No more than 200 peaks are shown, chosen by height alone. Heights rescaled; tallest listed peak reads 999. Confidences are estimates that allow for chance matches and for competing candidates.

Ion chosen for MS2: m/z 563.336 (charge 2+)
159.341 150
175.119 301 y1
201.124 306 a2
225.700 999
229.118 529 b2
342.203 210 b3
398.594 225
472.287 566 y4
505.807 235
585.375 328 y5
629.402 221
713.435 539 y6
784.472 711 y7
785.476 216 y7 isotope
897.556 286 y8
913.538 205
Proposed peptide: DLLAQLPSLR 99%
Calculated monoisotopic mass: 1124.6554 Da
Intensity explained: 66%
Bond coverage: 6 of 9
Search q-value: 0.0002
Protein match: Trophoblast glycoprotein (Tpbg, Q9Z0L0)
Position in protein: 234-243
Taxon: Mus musculus
Observed mass: 1124.657 Da

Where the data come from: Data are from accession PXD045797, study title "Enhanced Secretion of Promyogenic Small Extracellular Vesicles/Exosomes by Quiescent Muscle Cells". The origin of the sample is Mus musculus. Sample details: strain: C2C12A2 myoblast subclone; material: small extracellular vesicles (exosomes) from culture supernatant; extract: ultracentrifugation exosome pellet, SDS-PAGE in-gel trypsin digest. The digestion used trypsin. Instrument and fragmentation method: Orbitrap Exploris 240, HCD.